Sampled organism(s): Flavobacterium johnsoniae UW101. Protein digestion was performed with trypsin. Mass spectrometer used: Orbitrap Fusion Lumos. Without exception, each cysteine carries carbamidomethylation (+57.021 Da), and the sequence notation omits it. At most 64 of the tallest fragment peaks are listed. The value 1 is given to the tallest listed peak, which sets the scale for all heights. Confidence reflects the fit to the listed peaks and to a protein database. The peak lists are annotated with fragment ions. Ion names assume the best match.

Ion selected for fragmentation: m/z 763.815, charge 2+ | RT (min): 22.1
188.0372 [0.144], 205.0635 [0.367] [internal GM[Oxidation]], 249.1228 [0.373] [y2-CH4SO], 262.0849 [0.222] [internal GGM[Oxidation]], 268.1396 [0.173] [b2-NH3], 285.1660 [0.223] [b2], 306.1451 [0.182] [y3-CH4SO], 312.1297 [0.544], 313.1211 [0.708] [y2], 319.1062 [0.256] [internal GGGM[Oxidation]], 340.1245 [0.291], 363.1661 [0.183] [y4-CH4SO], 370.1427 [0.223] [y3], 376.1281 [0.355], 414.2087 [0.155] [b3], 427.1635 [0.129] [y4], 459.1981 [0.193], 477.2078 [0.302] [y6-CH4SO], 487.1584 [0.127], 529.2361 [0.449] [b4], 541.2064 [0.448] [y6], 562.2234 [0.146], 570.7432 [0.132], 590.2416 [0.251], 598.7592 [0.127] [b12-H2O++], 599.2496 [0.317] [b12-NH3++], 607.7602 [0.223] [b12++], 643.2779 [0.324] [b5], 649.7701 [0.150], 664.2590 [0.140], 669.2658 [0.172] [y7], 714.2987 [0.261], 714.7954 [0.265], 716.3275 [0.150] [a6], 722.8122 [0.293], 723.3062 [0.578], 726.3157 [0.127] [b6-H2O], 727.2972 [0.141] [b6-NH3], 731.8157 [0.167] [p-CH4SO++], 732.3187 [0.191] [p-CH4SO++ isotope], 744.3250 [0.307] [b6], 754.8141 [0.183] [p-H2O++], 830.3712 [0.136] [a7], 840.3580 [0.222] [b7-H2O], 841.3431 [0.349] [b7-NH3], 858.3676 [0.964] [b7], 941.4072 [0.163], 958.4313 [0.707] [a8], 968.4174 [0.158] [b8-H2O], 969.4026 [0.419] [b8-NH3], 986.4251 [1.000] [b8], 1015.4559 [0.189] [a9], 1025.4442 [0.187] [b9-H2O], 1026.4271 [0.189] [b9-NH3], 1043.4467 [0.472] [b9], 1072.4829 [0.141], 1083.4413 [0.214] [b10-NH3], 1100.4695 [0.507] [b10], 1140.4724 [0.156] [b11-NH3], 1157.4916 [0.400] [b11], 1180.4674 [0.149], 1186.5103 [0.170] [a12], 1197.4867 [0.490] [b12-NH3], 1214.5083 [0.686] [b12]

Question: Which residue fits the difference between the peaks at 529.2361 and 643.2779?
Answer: Gap: 114.0418 | Match: asparagine (N) | Residue mass: 114.0429

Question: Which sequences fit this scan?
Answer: QREDNTNQGGGGM[Oxidation]F - near certain, 99%